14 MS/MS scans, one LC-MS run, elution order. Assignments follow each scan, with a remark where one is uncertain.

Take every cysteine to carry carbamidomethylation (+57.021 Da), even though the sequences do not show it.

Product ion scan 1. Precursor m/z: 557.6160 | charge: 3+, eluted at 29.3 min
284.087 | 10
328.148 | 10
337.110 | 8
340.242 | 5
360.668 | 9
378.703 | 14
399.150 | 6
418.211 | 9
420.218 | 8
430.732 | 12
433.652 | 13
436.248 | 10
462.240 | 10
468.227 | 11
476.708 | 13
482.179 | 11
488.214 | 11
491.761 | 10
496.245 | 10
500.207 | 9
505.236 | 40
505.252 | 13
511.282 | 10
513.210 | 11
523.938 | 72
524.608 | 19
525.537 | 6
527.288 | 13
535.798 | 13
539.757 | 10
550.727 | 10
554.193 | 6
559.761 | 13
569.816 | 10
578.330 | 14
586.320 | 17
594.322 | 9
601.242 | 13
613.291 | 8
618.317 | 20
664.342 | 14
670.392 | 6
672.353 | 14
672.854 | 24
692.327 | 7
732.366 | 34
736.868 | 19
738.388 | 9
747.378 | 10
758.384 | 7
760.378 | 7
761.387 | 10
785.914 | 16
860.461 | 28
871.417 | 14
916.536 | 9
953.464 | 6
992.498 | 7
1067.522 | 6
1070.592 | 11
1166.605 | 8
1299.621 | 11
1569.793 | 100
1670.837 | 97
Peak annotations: 418.211 y4; 505.236 y5; 618.317 y6; 732.366 y7; 860.461 y8; 430.732 y8^2+; 1070.592 y10; 535.798 y10^2+; 586.320 y11^2+; 672.353 y13^2+; 736.868 y14^2+; 1569.793 y15; 328.148 b3; 500.207 b5; 601.242 b6; 1166.605 b11; 488.214 y5-17; 527.288 y10-17^2+; 482.179 b5-18; 1670.837 parent; 399.150 internal PEGD
Top hit: TPEGDTPIKNLSGGER (confident)
PTMs: none | Formula: C69H115N21O27 | Precursor mass error: -0.6 ppm | Bond coverage: 10 of 15

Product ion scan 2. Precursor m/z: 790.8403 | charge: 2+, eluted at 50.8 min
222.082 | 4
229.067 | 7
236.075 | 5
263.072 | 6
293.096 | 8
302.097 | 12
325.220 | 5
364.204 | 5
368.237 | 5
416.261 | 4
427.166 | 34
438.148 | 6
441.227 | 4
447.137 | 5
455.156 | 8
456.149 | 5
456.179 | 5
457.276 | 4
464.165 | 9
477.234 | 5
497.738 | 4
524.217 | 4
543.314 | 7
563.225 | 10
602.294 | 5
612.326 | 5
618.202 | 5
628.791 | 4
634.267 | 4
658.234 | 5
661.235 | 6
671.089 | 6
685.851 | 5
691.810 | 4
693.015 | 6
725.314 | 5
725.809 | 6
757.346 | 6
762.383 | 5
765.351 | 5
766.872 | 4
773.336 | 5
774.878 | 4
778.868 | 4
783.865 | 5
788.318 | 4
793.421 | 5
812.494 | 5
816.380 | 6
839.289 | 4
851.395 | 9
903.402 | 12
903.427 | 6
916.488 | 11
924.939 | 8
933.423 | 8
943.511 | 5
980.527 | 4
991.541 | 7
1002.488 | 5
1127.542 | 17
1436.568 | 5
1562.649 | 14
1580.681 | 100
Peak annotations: 602.294 y4; 816.380 y6; 903.402 y7; 1002.488 y8; 725.314 y12^2+; 464.165 b4; 229.067 b2-17; 447.137 b4-17; 661.235 b6-17
Top hit: MNAM[+15.9949]DVSDVYYEK (fairly confident)
PTMs: oxidation on M4 | Formula: C67H101N15O25S2 | Precursor mass error: +8.0 ppm | Bond coverage: 6 of 12

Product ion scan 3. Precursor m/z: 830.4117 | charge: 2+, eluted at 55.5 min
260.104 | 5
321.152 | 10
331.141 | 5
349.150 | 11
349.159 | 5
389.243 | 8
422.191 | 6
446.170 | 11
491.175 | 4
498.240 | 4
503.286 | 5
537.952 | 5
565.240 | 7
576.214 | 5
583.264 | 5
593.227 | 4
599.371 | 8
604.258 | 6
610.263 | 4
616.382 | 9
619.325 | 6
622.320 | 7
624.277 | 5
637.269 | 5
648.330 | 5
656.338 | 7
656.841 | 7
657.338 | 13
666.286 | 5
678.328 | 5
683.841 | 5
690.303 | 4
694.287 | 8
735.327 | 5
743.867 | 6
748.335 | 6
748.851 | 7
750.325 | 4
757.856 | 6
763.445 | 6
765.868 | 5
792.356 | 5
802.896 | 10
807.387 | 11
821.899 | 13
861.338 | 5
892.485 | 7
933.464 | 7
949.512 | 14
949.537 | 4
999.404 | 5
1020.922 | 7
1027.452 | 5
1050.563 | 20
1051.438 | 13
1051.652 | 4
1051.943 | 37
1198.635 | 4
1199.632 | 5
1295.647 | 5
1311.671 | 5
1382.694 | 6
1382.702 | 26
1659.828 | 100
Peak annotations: 389.243 y3; 503.286 y4; 616.382 y5; 763.445 y6; 892.485 y7; 949.512 y8; 1050.563 y9; 1311.671 y11; 656.338 y11^2+; 1382.702 y12; 349.150 b4; 610.263 b6; 260.104 b3-18; 331.141 b4-18; 446.170 b5-17; 593.227 b6-17; 694.287 b7-17; 750.325 b8-18; 748.851 b14-17^2+; 321.152 a4; 821.899 parent-17^2+; 656.841 y11^2+ 13C
Top hit: GGYANFTGEFLNKNK (confident)
PTMs: none | Formula: C75H110N20O23 | Precursor mass error: +2.2 ppm | Bond coverage: 9 of 14

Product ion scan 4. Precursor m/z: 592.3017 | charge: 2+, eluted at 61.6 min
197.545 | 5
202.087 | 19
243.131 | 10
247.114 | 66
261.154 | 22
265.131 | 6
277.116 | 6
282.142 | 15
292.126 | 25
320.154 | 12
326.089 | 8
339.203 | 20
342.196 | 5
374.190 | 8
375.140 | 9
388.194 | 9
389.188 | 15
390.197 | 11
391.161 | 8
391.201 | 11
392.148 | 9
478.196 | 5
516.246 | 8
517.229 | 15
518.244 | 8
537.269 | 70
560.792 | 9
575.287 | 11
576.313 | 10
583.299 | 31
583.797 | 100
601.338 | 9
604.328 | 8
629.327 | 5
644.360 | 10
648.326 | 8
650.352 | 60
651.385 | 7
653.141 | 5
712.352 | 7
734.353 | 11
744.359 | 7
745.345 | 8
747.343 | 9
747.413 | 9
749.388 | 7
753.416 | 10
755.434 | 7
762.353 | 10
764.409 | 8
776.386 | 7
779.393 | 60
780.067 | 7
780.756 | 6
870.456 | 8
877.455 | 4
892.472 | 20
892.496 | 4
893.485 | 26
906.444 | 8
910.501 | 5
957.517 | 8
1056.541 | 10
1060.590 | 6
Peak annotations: 261.154 y2; 390.197 y3; 537.269 y4; 650.352 y5; 779.393 y6; 892.472 y7; 292.126 b2; 762.353 y6-17; 388.194 b3-17; 516.246 b4-18; 517.229 b4-17; 629.327 b5-18; 776.386 b6-18; 583.299 parent-18^2+; 583.797 parent-17^2+; 243.131 internal LE; 277.116 internal FE; 391.161 internal FEN
Top hit: QYLEIFENK (confident)
PTMs: none | Formula: C55H82N12O17 | Precursor mass error: -2.7 ppm | Bond coverage: 6 of 8

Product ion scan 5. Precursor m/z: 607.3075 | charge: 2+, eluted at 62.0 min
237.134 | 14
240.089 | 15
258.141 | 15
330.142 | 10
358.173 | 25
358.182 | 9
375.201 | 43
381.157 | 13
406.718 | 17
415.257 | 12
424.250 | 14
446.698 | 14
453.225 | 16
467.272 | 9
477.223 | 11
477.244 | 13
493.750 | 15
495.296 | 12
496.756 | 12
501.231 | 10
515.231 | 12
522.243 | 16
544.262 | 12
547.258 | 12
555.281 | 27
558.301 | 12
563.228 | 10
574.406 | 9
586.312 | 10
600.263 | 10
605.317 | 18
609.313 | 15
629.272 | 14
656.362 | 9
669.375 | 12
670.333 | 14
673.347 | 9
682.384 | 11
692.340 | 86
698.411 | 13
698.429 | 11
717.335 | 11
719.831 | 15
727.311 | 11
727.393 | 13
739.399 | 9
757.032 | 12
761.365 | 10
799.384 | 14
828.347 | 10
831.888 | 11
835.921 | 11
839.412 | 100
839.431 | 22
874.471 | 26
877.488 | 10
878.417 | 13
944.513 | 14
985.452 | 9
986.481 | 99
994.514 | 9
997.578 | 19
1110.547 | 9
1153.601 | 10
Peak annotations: 605.317 y5; 692.340 y6; 839.412 y7; 986.481 y8; 493.750 y8^2+; 375.201 b3; 609.313 b5; 258.141 y2-18; 358.173 b3-17
Top hit: NLFFSTEVEK (fairly confident)
PTMs: none | Formula: C56H84N12O18 | Precursor mass error: -1.8 ppm | Bond coverage: 4 of 9

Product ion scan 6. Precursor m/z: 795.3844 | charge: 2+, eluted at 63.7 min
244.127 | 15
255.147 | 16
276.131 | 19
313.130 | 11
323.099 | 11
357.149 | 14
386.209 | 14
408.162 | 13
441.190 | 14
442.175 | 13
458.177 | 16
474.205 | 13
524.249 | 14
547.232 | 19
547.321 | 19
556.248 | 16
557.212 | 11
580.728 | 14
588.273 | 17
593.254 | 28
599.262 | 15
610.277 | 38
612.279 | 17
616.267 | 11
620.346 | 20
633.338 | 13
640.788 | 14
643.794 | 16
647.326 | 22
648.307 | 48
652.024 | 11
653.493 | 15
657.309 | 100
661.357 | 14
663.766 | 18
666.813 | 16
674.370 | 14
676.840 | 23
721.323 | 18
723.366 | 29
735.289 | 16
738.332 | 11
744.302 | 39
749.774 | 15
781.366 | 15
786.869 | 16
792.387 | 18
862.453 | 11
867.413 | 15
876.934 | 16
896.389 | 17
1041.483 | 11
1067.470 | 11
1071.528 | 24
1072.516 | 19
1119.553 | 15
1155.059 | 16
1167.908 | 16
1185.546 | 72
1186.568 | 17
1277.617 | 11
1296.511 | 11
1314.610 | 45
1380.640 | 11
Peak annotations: 610.277 y5; 723.366 y6; 1071.528 y9; 1185.546 y10; 657.309 y11^2+; 867.413 b7; 244.127 y2-17; 593.254 y5-17; 792.387 y7-18; 648.307 y11-18^2+; 616.267 b5-17; 786.869 parent-17^2+; 357.149 internal QNN
Top hit: YIQNNFSLSDFNK (tentative); or YIQNNFSISDFNK (tentative)
These differ only by I and L, which have the same mass.

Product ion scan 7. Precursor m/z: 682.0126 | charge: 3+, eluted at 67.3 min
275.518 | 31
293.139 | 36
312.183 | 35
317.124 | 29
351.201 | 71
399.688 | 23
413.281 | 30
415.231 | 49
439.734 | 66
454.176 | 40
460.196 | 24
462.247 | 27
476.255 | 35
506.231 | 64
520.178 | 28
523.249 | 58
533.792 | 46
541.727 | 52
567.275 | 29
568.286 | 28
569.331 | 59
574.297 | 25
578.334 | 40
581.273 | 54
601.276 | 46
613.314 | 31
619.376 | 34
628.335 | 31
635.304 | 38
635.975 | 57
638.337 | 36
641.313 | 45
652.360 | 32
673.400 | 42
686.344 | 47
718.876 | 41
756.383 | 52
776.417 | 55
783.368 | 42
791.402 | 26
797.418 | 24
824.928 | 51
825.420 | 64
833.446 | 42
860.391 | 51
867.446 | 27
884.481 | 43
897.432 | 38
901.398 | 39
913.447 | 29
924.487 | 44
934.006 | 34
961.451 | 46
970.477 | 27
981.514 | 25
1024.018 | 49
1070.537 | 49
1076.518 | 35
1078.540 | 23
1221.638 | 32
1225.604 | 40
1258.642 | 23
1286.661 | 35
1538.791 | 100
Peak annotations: 756.383 y6; 970.477 y8; 506.231 b4; 1538.791 b14; 824.928 y15-18^2+; 825.420 y15-17^2+
Top hit: DVYQPTASIVVDHLNMNK (tentative)

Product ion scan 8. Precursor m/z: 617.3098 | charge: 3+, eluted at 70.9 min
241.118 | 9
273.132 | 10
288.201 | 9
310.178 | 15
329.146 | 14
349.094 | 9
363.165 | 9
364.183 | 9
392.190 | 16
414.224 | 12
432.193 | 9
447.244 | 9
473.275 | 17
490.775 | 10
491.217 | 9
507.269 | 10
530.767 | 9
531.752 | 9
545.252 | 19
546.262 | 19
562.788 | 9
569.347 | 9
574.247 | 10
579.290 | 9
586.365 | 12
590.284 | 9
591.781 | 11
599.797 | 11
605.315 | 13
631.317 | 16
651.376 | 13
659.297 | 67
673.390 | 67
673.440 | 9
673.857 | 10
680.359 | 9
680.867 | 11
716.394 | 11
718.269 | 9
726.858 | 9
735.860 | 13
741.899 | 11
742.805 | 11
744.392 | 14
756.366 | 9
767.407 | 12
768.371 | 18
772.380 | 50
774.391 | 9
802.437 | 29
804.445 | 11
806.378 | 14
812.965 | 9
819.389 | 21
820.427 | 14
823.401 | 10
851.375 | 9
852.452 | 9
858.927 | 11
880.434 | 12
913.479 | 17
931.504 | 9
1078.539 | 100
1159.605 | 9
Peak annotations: 310.178 y2; 651.376 y5; 880.434 y7; 1078.539 y9; 545.252 b4; 273.132 b4^2+; 659.297 b5; 772.380 b6; 530.767 y9-18^2+
Top hit: HYLMNIPTNDIDLYK (fairly confident)
PTMs: none | Formula: C84H128N20O25S | Precursor mass error: -0.2 ppm | Bond coverage: 6 of 14

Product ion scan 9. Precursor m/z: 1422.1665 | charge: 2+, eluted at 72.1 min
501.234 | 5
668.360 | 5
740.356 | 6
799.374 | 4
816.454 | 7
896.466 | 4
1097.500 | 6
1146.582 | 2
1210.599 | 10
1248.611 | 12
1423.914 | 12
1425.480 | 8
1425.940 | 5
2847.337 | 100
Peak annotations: 668.360 y5; 896.466 y7; 1146.582 y9; 501.234 b5; 1097.500 b11-17
Top hit: GQSIDTNQNGVPDELESYLDKTYEK (tentative)

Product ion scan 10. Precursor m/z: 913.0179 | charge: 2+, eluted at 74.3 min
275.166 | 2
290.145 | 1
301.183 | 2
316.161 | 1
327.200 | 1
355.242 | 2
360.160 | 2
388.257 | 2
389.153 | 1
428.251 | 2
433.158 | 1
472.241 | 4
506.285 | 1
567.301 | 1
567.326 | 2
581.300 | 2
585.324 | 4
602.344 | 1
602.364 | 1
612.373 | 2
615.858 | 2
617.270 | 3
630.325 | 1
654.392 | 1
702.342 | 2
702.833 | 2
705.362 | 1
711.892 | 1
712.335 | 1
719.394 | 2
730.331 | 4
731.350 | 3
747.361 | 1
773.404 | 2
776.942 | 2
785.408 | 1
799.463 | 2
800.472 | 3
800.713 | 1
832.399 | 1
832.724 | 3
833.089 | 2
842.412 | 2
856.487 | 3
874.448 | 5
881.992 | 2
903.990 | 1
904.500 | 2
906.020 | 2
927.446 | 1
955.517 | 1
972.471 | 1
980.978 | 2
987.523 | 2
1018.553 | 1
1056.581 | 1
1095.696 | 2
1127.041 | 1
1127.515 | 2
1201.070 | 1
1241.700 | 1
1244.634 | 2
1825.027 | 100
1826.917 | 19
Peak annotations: 275.166 y2; 388.257 y3; 1095.696 y9; 856.487 y14^2+; 360.160 b3; 617.270 b5; 730.331 b6; 719.394 b12^2+; 612.373 y5-17; 712.335 b6-18; 904.500 parent-17^2+; 1825.027 parent
Top hit: IDMEQLKPLQQLIKQ (fairly confident)
PTMs: none | Formula: C81H141N21O24S | Precursor mass error: +1.8 ppm | Bond coverage: 6 of 14

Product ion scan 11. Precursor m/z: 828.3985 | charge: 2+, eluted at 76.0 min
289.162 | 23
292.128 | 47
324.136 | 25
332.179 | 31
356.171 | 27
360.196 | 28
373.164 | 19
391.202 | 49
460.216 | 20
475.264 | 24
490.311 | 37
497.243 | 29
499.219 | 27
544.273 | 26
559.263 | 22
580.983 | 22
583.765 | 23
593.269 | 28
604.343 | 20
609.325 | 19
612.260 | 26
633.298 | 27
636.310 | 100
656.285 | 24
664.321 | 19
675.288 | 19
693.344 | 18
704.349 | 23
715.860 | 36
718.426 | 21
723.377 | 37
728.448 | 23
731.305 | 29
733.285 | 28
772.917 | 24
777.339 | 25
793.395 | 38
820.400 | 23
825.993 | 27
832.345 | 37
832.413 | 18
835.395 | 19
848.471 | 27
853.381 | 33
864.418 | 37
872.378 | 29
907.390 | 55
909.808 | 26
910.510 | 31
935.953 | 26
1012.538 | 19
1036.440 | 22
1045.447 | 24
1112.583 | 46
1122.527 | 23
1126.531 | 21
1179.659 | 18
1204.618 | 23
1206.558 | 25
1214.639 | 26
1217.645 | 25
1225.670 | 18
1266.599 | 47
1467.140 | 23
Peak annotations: 289.162 y2; 360.196 y3; 636.310 y5; 864.418 y7; 633.298 y10^2+; 292.128 b3; 391.202 b4; 907.390 b8; 460.216 b5-18
Top hit: AYGVSWQDIFEANR (confident)
PTMs: none | Formula: C75H106N20O23 | Precursor mass error: +5.1 ppm | Bond coverage: 7 of 13

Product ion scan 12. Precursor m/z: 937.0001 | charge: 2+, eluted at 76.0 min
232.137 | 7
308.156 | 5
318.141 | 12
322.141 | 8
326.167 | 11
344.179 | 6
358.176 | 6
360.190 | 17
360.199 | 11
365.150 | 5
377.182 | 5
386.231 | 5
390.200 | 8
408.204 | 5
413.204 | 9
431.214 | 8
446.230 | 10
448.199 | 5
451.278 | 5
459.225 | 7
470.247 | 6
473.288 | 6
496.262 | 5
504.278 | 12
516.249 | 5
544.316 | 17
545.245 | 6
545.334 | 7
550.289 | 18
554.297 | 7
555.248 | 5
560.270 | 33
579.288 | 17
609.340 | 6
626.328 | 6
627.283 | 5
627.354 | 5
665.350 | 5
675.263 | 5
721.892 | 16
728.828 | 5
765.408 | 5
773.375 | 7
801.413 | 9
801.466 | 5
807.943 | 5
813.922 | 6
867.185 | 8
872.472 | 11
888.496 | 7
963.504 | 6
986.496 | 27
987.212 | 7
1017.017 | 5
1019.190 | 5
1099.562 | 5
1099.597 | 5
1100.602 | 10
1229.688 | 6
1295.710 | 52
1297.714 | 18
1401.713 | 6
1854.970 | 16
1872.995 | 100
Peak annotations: 232.137 y2; 360.199 y3; 473.288 y4; 544.316 y5; 801.413 y7; 872.472 y8; 986.496 y9; 1099.597 y10; 550.289 y10^2+; 1295.710 y12; 721.892 y13^2+; 765.408 y14^2+; 344.179 b3; 431.214 b4; 326.167 b3-18; 413.204 b4-18; 560.270 b5-18
Top hit: ELTSFPVLNAEQALQGR (confident)
PTMs: none | Formula: C82H133N23O27 | Precursor mass error: +6.1 ppm | Bond coverage: 11 of 16

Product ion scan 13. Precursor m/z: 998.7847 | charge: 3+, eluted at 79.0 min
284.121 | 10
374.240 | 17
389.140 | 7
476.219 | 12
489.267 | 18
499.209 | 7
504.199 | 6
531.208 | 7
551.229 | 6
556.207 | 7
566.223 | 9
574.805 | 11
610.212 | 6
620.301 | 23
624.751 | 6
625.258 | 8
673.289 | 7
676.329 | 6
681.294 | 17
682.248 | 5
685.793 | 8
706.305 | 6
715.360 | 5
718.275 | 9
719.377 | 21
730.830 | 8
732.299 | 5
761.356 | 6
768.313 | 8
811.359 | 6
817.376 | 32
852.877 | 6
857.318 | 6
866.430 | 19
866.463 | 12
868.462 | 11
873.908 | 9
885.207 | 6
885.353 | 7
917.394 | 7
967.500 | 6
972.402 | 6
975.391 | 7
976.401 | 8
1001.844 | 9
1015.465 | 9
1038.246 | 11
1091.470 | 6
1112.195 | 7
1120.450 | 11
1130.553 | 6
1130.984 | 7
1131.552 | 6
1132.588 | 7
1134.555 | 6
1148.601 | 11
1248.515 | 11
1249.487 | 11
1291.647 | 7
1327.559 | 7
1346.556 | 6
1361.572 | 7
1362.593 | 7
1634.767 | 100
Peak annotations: 374.240 y3; 489.267 y4; 620.301 y5; 719.377 y6; 866.430 y7; 967.500 y8; 1130.553 y9; 817.376 y14^2+; 873.908 y15^2+; 885.353 b9; 972.402 b10; 1248.515 b12; 1361.572 b13; 284.121 b3-18; 1131.552 y9 13C
Top hit: ATEGDQDPASFEIPADGYYTFVMDVQK (fairly confident)
PTMs: none | Formula: C133H192N30O47S | Precursor mass error: +1.5 ppm | Bond coverage: 11 of 26

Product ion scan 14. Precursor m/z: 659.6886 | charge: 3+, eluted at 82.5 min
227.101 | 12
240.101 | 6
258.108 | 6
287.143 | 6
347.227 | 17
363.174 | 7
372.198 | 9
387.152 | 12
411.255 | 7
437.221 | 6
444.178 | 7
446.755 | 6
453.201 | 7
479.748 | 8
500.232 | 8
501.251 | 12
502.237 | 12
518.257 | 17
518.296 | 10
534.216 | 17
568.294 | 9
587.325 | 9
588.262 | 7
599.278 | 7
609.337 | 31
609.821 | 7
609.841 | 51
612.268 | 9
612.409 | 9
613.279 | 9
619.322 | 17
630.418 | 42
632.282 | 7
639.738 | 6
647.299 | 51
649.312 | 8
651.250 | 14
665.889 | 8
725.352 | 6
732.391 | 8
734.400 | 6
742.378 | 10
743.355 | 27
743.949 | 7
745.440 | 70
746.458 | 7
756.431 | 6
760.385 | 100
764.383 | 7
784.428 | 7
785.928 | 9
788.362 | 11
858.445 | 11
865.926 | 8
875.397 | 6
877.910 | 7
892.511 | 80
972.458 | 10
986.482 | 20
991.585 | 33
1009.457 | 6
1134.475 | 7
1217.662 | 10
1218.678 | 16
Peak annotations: 347.227 y3; 630.418 y6; 745.440 y7; 892.511 y8; 446.755 y8^2+; 991.585 y9; 1217.662 y11; 609.337 y11^2+; 665.889 y12^2+; 518.257 b4; 647.299 b5; 760.385 b6; 986.482 b8; 612.409 y6-18; 785.928 y14-17^2+; 372.198 b3-18; 742.378 b6-18; 743.355 b6-17; 732.391 a6; 227.101 internal PE; 258.108 internal EQ; 387.152 internal EQE; 500.232 internal EQEI; 534.216 internal FEQE; 588.262 internal PEVFD
Top hit: LFEQEIPEVFDGLITVK (confident)
PTMs: none | Formula: C93H145N19O28 | Precursor mass error: -3.4 ppm | Bond coverage: 8 of 16

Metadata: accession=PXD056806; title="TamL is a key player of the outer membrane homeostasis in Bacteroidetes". Sampled organism(s): Flavobacterium johnsoniae. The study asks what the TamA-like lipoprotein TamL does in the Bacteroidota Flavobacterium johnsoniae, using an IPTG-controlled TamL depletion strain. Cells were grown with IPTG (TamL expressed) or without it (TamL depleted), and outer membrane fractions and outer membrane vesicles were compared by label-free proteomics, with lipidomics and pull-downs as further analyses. Experimental condition: medium: CYE medium. Digestion protease: trypsin. The instrument used was timsTOF Pro.